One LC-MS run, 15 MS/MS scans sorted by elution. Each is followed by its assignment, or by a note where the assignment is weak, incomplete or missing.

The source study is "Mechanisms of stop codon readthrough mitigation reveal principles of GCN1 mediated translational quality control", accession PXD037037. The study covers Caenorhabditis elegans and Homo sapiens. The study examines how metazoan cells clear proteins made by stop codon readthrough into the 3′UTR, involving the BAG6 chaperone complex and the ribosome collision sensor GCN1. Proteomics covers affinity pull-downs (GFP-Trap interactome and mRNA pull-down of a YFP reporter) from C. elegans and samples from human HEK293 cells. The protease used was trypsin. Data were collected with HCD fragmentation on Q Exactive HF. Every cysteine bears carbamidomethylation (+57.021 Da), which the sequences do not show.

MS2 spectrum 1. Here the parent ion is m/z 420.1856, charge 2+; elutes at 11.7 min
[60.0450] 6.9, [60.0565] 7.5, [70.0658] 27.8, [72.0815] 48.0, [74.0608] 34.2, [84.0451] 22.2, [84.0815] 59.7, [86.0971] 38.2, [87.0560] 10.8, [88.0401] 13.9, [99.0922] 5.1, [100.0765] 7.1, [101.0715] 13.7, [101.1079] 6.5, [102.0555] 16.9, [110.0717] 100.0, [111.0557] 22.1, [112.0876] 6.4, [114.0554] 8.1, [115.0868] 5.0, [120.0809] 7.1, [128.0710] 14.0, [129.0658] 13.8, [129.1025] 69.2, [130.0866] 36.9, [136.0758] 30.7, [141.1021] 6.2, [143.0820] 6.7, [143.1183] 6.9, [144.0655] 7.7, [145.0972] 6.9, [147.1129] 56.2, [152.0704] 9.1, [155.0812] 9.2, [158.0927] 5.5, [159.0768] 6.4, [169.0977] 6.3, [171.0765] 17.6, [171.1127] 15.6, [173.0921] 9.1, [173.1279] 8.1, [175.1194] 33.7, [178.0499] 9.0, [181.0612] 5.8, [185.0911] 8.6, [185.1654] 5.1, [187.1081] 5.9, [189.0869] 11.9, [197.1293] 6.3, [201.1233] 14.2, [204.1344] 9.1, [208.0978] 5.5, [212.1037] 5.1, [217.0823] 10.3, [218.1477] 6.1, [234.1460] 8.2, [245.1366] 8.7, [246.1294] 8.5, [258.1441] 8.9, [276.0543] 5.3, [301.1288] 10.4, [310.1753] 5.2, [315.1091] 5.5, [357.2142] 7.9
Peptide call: unknown
Neutral mass: 838.357 Da

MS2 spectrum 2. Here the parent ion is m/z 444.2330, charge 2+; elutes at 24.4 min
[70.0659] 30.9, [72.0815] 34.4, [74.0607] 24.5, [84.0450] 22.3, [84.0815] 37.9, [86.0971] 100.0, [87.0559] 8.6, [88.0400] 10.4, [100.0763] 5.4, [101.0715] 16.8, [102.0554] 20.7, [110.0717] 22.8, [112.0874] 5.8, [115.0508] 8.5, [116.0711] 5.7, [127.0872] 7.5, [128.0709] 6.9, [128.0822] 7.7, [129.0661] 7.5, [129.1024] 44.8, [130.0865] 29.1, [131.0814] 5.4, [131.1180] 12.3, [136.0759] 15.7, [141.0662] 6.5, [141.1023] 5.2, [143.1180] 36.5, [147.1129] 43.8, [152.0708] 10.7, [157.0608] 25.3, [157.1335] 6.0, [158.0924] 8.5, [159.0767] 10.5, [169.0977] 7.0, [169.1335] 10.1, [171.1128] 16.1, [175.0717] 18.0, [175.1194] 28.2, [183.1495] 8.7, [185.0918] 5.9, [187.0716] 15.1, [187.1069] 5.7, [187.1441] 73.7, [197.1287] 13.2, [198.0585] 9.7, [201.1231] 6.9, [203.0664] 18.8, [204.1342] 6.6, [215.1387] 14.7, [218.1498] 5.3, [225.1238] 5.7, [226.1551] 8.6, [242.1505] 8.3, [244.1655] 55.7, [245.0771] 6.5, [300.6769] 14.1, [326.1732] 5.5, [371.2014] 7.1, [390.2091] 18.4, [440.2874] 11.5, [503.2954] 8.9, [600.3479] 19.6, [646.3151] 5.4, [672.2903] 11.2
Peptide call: GETPIGASR [high, 85%]
Formula: C36H62N12O14 | Calculated monoisotopic mass: 886.4508 Da | Neutral mass: 886.451 Da | Stretches of unproven order: G1-E2, G6-S8
Peak assignments:
- imm(P), 70.0659
- imm(T), 74.0607
- imm(E-H2O), 84.0450
- imm(L/I), 86.0971
- imm(E), 102.0554
- imm(R-NH3), 112.0874
- y1-NH3, 158.0924
- a2, 159.0767
- y1, 175.1194
- b2, 187.0716
- int(IGA), 242.1505
- y6++, 300.6769
- y4, 390.2091
- y5, 503.2954
- y6, 600.3479

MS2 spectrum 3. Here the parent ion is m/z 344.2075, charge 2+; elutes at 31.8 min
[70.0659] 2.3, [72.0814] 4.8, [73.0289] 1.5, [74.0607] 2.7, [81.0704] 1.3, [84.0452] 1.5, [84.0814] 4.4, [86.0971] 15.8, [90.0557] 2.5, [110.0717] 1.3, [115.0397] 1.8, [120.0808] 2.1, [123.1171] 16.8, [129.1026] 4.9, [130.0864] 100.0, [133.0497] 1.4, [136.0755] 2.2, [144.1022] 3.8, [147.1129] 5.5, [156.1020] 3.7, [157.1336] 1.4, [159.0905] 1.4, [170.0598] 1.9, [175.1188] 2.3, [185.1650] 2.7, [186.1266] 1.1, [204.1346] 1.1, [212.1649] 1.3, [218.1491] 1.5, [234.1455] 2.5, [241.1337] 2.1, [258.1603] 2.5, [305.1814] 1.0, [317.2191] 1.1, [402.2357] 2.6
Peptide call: no confident match
Neutral mass: 686.400 Da

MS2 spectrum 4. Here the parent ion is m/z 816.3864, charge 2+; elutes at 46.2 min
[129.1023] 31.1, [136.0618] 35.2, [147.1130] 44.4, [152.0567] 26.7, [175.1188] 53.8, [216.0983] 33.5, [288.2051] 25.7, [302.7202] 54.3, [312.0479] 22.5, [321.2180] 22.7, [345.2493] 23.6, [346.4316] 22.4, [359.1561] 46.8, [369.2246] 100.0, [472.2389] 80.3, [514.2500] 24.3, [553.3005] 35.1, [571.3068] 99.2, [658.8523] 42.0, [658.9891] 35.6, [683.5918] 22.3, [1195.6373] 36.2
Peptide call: no confident match
Neutral mass: 1630.758 Da

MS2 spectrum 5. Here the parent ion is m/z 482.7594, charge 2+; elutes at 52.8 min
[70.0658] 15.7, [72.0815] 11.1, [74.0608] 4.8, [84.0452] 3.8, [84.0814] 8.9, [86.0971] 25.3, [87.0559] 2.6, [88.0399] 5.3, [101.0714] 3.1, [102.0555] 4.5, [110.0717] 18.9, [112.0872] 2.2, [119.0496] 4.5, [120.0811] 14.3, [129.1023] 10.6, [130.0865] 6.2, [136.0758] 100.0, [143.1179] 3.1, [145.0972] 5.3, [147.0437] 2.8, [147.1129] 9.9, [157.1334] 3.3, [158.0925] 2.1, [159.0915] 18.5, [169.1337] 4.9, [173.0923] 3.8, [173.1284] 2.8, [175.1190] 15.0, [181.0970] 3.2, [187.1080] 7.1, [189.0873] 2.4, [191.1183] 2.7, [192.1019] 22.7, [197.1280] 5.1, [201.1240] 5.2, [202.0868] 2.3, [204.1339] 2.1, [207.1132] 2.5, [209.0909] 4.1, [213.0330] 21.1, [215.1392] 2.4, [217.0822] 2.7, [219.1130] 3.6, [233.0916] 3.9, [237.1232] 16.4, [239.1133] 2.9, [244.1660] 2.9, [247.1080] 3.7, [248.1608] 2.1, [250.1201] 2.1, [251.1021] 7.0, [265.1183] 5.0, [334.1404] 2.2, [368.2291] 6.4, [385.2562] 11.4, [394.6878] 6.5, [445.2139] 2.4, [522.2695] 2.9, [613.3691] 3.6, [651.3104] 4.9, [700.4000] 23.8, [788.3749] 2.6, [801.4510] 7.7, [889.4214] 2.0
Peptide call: YTSEVPLR [high, 90%]
Formula: C43H69N11O14 | Calculated monoisotopic mass: 963.5025 Da | Neutral mass: 963.504 Da | Stretches of unproven order: E4-V5, P6-L7
Peak assignments:
- imm(P), 70.0658
- imm(V), 72.0815
- imm(T), 74.0608
- imm(E-H2O), 84.0452
- imm(L/I), 86.0971
- imm(E), 102.0555
- imm(R-NH3), 112.0872
- imm(Y), 136.0758
- y1-NH3, 158.0925
- int(VP-CO), 169.1337
- y1, 175.1190
- int(TS), 189.0873
- int(VP), 197.1280
- int(SE), 217.0822
- a2, 237.1232
- b2-H2O, 247.1080
- b2, 265.1183
- b3-H2O, 334.1404
- y3-NH3, 368.2291
- y3, 385.2562
- y5, 613.3691
- y6, 700.4000
- y7, 801.4510

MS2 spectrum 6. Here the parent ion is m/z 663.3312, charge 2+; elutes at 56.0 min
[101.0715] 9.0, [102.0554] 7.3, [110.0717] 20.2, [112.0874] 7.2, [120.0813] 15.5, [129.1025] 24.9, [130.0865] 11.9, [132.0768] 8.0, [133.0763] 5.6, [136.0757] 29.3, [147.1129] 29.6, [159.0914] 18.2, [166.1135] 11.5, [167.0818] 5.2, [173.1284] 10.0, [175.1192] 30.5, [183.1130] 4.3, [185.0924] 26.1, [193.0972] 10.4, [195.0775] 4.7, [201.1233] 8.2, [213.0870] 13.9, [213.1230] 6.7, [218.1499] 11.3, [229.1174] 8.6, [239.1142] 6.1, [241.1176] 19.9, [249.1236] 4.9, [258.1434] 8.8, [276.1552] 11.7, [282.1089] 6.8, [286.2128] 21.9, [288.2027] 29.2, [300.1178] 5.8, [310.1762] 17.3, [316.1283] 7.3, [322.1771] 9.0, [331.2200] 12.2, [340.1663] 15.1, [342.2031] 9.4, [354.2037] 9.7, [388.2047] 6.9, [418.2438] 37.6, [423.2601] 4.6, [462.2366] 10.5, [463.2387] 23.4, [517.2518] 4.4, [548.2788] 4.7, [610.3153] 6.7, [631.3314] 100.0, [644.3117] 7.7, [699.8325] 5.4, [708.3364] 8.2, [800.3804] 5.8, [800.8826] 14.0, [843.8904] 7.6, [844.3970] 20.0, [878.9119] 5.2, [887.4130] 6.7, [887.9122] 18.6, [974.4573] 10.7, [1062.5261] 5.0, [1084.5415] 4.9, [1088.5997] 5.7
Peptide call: unidentified
Neutral mass: 1324.648 Da

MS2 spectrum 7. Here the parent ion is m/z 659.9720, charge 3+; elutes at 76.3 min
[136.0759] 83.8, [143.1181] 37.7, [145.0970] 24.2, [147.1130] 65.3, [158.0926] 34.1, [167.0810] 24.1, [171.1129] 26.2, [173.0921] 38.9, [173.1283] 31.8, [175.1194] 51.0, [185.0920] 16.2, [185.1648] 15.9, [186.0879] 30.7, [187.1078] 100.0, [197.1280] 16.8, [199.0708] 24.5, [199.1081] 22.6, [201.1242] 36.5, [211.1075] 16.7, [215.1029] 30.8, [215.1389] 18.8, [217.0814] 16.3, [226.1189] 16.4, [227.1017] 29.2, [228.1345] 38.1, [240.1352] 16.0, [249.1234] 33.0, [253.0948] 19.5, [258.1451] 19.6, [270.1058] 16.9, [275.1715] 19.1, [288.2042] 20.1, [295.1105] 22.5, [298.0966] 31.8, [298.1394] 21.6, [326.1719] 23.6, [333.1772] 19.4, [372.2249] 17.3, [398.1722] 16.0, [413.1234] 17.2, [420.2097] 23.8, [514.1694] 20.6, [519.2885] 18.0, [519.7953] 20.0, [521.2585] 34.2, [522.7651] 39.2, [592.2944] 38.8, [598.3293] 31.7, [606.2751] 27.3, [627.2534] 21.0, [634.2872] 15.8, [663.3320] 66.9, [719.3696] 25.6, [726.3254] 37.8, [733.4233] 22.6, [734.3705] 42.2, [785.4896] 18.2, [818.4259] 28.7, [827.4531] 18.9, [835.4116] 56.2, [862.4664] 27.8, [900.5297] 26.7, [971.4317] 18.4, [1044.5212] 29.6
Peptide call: unknown
Neutral mass: 1976.894 Da

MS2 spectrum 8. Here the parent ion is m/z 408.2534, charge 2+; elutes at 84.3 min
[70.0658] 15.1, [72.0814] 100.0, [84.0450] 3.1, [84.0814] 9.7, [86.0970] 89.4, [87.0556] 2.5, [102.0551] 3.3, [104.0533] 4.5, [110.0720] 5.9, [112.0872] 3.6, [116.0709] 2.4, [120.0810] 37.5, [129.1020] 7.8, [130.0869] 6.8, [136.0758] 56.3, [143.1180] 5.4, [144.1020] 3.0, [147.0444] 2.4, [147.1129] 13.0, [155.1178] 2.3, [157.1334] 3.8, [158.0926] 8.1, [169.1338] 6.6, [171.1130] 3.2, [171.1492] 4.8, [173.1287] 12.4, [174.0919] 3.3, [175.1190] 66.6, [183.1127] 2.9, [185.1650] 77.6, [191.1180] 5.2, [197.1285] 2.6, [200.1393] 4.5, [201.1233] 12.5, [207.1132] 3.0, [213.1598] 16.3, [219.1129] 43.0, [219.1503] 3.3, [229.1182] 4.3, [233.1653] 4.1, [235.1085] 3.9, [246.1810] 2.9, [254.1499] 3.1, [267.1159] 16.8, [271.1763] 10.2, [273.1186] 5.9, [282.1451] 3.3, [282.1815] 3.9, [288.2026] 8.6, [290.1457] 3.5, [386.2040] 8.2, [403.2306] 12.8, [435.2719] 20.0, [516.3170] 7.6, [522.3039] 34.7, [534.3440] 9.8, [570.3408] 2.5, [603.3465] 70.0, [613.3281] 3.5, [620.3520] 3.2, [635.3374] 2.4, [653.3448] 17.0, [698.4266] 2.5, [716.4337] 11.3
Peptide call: VLSILDR [high, 95%]
Formula: C36H66N10O11 | Calculated monoisotopic mass: 814.4913 Da | Neutral mass: 814.492 Da | Stretches of unproven order: none
Peak assignments:
- imm(V), 72.0814
- imm(L/I), 86.0970
- imm(R-NH3), 112.0872
- y1-NH3, 158.0926
- int(LS-CO), 173.1287
- y1, 175.1190
- int(LS-H2O), 183.1127
- a2, 185.1650
- int(LS), 201.1233
- b2, 213.1598
- int(LD), 229.1182
- y2-NH3, 273.1186
- b3-H2O, 282.1815
- y2, 290.1457
- y3-NH3, 386.2040
- y3, 403.2306
- y4, 516.3170
- y5, 603.3465
- y6-H2O, 698.4266
- y6, 716.4337

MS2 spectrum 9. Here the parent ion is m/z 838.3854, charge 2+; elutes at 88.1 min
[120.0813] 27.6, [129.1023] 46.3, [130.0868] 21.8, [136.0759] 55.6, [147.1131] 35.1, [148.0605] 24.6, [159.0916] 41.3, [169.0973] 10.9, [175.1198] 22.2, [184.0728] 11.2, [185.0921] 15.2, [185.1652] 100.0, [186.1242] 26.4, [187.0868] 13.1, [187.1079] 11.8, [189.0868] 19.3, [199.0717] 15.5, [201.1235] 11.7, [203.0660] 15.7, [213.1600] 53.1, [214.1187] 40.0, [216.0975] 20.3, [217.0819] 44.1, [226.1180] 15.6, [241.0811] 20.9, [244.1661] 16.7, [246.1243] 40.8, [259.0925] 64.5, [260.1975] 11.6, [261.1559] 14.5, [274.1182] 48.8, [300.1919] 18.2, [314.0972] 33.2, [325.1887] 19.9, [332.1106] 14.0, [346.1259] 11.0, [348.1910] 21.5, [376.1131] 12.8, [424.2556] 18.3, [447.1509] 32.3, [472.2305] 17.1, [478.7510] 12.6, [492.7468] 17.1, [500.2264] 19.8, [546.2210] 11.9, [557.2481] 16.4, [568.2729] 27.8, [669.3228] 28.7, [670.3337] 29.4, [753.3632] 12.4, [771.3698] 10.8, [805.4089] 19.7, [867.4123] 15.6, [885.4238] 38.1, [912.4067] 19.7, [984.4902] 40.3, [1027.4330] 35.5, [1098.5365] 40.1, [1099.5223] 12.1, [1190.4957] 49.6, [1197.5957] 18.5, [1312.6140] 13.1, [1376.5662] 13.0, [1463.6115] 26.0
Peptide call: unassigned
Neutral mass: 1674.756 Da

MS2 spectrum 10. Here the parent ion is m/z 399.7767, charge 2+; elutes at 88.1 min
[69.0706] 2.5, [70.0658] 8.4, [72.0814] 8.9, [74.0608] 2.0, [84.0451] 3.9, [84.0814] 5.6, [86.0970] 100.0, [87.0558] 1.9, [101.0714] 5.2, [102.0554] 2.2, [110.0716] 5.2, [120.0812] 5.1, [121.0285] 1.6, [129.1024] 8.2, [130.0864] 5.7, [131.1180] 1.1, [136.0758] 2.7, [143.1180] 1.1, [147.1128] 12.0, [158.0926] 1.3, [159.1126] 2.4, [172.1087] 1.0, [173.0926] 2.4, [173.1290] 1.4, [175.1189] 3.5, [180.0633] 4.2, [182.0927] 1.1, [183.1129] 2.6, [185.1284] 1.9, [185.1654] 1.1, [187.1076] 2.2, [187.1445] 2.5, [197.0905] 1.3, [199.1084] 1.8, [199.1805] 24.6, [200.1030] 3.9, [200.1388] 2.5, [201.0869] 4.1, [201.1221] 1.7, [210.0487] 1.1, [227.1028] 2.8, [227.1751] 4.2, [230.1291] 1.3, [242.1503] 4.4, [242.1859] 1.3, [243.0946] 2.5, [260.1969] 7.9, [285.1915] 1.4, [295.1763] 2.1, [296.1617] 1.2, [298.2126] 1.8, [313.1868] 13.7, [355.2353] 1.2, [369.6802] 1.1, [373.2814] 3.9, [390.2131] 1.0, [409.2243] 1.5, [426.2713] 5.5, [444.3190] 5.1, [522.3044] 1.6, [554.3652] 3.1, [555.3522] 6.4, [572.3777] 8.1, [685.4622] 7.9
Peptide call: ILQALLK [high, 95%]
Formula: C38H71N9O9 | Calculated monoisotopic mass: 797.5375 Da | Neutral mass: 797.539 Da | Stretches of unproven order: none
Peak assignments:
- imm(Q-NH3), 84.0451
- imm(K-NH3), 84.0814
- imm(L/I), 86.0970
- imm(Q), 101.0714
- y1-H2O, 129.1024
- y1-NH3, 130.0864
- y1, 147.1128
- int(QA-CO), 172.1087
- int(AL), 185.1284
- a2, 199.1805
- int(QA), 200.1030
- b2, 227.1751
- int(LQ), 242.1503
- y2-H2O, 242.1859
- y2, 260.1969
- int(ALL), 298.2126
- int(LQA), 313.1868
- b3, 355.2353
- y3, 373.2814
- b4, 426.2713
- y4, 444.3190
- y5-NH3, 555.3522
- y5, 572.3777
- y6, 685.4622

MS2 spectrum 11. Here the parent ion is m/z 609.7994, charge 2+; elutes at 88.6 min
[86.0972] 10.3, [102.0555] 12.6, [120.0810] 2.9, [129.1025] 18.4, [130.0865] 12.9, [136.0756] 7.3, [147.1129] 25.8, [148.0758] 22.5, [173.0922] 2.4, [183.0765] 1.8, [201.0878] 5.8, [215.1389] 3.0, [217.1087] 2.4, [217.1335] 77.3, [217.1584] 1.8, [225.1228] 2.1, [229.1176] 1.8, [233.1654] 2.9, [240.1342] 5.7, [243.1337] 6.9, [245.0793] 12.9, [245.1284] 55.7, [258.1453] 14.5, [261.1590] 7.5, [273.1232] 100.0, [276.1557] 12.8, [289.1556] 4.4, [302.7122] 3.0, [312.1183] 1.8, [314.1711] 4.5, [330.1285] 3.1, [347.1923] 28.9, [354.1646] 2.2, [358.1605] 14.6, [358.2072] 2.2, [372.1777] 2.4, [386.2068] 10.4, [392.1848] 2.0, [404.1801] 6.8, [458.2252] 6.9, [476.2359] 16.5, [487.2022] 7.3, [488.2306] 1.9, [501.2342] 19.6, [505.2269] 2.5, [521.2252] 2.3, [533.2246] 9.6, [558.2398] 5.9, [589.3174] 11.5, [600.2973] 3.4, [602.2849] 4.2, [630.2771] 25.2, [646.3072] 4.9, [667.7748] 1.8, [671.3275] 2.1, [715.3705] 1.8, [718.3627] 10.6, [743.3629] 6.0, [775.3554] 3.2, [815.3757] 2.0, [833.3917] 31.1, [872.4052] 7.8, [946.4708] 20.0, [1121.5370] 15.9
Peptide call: unknown
Neutral mass: 1217.584 Da

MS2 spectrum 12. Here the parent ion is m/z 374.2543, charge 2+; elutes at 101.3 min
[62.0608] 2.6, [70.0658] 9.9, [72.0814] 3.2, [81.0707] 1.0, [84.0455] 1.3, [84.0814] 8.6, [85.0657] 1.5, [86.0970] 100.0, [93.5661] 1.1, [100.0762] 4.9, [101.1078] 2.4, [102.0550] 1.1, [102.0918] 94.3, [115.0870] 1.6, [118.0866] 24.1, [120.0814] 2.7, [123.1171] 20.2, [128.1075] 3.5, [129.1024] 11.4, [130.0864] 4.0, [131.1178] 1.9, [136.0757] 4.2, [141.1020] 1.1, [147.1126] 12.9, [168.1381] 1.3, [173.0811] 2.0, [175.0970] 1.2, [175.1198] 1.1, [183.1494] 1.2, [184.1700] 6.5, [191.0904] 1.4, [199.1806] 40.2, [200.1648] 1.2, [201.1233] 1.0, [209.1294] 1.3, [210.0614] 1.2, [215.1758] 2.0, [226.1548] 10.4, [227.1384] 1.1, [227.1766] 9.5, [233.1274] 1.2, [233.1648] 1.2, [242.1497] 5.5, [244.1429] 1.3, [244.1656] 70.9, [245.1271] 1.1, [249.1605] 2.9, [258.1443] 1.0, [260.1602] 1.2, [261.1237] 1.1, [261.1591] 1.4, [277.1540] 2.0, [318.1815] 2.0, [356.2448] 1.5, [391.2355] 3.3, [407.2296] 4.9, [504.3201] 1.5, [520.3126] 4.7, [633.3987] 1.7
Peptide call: none found
Neutral mass: 746.494 Da

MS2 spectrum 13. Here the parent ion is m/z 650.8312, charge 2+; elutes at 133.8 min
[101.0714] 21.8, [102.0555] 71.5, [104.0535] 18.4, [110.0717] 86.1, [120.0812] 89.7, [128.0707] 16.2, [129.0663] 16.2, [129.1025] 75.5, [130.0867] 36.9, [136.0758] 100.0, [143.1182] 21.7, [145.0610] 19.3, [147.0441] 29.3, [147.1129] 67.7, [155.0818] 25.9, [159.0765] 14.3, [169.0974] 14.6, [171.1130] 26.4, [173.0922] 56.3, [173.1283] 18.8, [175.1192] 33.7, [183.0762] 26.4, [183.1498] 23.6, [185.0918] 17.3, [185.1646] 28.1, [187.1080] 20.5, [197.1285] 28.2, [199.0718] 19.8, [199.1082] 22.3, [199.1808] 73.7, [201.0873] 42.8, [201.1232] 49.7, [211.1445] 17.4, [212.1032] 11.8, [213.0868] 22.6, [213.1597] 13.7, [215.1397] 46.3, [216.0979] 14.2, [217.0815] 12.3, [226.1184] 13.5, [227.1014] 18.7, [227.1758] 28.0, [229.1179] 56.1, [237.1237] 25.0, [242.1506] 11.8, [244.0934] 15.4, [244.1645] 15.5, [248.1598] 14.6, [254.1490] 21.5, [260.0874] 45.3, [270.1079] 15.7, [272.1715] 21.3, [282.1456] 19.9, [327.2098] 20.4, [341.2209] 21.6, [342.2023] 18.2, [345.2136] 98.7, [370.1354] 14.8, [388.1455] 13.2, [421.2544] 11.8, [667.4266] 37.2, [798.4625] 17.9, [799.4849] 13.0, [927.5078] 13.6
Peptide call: not identified
Neutral mass: 1299.648 Da

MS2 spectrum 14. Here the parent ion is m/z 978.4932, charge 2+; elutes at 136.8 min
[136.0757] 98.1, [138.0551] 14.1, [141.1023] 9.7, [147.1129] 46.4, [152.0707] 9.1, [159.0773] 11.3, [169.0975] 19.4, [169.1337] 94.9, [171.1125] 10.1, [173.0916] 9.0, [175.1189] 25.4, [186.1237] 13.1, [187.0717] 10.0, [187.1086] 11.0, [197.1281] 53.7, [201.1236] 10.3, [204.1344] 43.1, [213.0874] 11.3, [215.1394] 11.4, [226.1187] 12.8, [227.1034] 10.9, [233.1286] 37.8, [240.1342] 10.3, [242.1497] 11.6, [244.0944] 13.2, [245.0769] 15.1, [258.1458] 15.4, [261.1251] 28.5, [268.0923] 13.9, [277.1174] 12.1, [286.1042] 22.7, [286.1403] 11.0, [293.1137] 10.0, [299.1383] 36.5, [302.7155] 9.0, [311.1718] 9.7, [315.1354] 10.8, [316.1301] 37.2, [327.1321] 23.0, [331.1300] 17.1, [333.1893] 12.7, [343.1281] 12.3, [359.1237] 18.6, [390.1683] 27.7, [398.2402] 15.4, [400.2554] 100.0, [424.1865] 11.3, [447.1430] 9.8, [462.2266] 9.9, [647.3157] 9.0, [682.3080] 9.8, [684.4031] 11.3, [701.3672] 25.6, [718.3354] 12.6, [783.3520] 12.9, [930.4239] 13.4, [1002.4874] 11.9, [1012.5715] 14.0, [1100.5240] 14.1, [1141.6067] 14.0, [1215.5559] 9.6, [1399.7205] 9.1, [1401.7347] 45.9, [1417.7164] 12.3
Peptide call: unknown
Neutral mass: 1954.972 Da

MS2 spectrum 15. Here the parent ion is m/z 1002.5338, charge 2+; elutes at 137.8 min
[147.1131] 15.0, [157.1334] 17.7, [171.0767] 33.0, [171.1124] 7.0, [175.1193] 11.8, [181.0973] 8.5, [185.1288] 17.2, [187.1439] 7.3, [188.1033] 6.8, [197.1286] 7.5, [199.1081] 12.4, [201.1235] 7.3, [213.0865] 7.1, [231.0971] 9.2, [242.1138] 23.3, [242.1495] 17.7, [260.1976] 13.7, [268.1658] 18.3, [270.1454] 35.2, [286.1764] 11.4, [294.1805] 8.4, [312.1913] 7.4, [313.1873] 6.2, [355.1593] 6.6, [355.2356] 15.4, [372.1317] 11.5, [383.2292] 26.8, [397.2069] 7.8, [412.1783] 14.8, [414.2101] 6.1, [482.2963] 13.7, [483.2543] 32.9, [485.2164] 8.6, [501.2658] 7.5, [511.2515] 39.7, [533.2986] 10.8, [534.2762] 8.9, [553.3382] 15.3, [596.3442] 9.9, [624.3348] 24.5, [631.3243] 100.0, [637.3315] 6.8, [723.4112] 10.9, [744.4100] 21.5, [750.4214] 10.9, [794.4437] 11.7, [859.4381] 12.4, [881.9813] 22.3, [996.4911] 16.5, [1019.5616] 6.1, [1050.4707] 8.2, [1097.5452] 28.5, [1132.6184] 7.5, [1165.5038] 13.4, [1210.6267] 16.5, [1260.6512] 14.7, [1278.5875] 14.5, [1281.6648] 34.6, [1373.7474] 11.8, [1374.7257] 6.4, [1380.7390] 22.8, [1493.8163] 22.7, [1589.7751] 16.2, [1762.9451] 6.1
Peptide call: no confident match
Neutral mass: 2003.053 Da
A peptide near this m/z would explain some peaks: AITEPTILDECDISADIK [z=2] - y1 147.1131, b2 185.1288, y2 260.1976, b3 286.1764, y9 1050.4707, y10 1165.5038, y11 1278.5875, y14 1589.7751